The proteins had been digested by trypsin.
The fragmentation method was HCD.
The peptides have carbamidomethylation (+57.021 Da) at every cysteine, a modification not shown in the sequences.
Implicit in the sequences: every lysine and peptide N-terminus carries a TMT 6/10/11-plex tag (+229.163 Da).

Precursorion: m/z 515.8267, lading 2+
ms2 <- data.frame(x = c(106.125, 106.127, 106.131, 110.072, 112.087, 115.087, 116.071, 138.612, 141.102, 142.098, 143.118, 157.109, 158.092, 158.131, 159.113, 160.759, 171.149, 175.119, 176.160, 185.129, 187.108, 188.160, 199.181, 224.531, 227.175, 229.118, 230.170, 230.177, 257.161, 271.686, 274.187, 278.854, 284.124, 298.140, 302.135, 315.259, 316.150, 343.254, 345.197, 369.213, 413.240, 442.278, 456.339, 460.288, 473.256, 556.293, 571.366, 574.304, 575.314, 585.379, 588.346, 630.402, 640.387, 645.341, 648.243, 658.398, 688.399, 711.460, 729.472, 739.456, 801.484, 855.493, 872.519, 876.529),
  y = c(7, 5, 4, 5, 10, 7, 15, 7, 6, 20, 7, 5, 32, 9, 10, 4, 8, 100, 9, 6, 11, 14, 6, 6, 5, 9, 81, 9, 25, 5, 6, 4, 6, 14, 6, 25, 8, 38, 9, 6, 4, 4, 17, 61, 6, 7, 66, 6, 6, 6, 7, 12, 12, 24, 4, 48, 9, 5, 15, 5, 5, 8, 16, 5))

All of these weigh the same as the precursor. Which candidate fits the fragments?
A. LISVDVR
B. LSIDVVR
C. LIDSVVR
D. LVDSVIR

Best fit: C
The b and y ions that match come to 6 for A, 5 for B, 9 for C and 3 for D.

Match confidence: very high
Fragment assignments: 112.087 (imm R-NH3), 157.109 (y1-H2O), 158.092 (y1-NH3), 159.113 (int SV-CO), 175.119 (y1), 187.108 (int SV), 229.118 (int ID), 230.170 (intact tag), 257.161 (y2-NH3), 274.187 (y2), 284.124 (int DSV-H2O), 298.140 (int IDS-H2O), 302.135 (int DSV), 315.259 (a1), 316.150 (int IDS), 343.254 (b1), 442.278 (y4-H2O), 456.339 (b2), 460.288 (y4), 571.366 (b3), 575.314 (y5), 630.402 (a4), 640.387 (b4-H2O), 658.398 (b4), 688.399 (y6), 739.456 (b5-H2O)